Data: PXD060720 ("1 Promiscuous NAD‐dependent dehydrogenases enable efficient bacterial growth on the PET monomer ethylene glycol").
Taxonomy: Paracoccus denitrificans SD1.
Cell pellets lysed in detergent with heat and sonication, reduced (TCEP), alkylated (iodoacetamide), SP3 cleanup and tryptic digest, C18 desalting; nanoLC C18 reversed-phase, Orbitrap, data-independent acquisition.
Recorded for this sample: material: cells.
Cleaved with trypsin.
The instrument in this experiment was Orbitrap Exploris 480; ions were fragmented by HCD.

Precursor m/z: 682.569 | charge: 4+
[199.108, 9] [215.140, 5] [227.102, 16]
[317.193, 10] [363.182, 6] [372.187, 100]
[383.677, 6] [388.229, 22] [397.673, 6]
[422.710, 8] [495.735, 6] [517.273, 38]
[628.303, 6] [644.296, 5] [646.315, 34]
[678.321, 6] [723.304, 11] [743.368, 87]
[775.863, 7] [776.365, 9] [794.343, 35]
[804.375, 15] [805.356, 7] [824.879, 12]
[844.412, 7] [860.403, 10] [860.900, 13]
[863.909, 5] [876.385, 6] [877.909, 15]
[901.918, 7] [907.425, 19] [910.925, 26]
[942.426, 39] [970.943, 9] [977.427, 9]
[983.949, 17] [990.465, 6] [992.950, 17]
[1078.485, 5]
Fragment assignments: 317.193 y3, 388.229 y4, 517.273 y5, 646.315 y6, 743.368 y7, 372.187 y7++, 844.412 y8, 422.710 y8++, 824.879 y15++, 860.403 y16++, 910.925 y17++, 723.304 b6, 794.343 b7, 397.673 b7++, 907.425 b8, 775.863 b14++, 804.375 b15++, 877.909 b16++, 942.426 b17++, 992.950 b18++, 628.303 y6-H2O, 363.182 y7-H2O++, 901.918 y17-H2O++, 990.465 b9-H2O, 495.735 b9-H2O++, 983.949 b18-H2O++, 678.321 precursor-NH3++++, 199.108 int. TP, 215.140 int. IT, 227.102 int. PE, 776.365 b14++ isotope, 860.900 y16++ isotope
Likeliest peptide: VEQHNDAITAAERN[+0.9840]GFETPEEAAAR 0.95
Formula: C113H175N35O44 | Calculated monoisotopic mass: 2726.2532 Da | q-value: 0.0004 | Protein match: Protein translocase subunit SecD (secD, A1B1X3) | Position in protein: 32-56 | Protein's organism: Paracoccus denitrificans | Precursor neutral mass: 2726.247 Da | Residues whose order the peaks leave open: V1-D6, A11-N14, A23-R25